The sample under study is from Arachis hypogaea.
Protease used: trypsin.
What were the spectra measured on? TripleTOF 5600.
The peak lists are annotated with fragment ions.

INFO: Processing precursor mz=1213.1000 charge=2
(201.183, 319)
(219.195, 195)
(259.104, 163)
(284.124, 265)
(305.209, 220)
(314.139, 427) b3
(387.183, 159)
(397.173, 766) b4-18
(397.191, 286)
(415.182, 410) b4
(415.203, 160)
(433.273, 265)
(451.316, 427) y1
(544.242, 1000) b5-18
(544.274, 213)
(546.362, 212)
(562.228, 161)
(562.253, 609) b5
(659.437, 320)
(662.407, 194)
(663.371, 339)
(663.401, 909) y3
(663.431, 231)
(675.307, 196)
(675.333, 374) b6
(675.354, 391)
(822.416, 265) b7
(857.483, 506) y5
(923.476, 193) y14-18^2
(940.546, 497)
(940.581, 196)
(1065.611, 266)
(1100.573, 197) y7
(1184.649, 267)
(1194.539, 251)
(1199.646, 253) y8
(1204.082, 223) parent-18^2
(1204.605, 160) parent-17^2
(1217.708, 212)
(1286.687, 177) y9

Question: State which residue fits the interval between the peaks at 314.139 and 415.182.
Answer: Spacing 101.043 -> threonine (T), residue mass 101.048.

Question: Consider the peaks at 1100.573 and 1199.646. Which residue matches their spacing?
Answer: A residue mass of 99.068, that of valine (V), matches the observed gap of 99.073.

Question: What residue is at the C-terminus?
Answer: It is lysine (K).

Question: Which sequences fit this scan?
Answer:
- [+42.0106]-AAETFLFTSESVNEGHPDK[+304.2054] (99%)

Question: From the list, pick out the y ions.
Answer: y1, y3, y5, y7, y8 and y9.

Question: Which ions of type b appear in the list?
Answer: b3, b4, b5, b6 and b7.

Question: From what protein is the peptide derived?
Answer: S-adenosylmethionine synthase (Ahy_A01g000520, A0A445EKE3), residues 2 to 20.

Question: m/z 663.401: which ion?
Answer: What appears at m/z 663.401 is y3, namely the last 3 residues (PDK), charge 1+.